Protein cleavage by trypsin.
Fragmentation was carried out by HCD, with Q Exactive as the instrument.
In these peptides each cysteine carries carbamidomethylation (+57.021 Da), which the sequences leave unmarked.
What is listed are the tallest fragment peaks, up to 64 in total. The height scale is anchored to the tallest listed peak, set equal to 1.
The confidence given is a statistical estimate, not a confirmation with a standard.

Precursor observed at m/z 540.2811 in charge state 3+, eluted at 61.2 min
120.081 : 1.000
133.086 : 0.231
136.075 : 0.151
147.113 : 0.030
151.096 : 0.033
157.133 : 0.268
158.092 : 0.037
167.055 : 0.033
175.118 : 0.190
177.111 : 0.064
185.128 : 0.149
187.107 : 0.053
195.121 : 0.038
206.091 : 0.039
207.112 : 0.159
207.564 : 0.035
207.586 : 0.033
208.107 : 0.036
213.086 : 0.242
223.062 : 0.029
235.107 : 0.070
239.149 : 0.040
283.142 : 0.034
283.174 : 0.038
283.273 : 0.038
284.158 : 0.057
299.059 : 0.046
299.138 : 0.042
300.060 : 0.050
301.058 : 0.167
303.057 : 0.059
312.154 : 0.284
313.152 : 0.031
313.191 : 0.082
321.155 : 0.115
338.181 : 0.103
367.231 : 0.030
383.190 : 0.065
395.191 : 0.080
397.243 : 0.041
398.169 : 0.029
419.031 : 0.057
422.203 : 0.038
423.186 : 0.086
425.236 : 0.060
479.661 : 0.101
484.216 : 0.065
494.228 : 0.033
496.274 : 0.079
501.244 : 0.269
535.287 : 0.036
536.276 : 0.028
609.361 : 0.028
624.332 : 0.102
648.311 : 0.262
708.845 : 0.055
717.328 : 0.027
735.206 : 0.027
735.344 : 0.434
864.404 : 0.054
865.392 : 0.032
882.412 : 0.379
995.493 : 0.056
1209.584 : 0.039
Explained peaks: imm(F) at 120.081, imm(Y) at 136.075, a2 at 157.133, y1-NH3 at 158.092, y1 at 175.118, b2 at 185.128, FS-CO internal at 207.112, PD internal at 213.086, FS internal at 235.107, PDV internal at 312.154, y2-NH3 at 321.155, y2 at 338.181, SFY internal at 398.169, PDVI internal at 425.236, y3-NH3 at 484.216, y3 at 501.244, b6 at 624.332, y4 at 648.311, y11-H2O++ at 708.845, y5-H2O at 717.328, y5 at 735.344, y6-H2O at 864.404, y6-NH3 at 865.392, y6 at 882.412, y7 at 995.493, y9 at 1209.584
Candidate peptides:
1. ALQPDVIFSFYYR (prob. 0.99)
Modifications: none
Formula: C79H111N17O20
Bond coverage: 9 of 12
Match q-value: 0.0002
Precursor neutral mass: 1617.821 Da
Order taken from the database: A1-L2, Q3-P4, D5-V6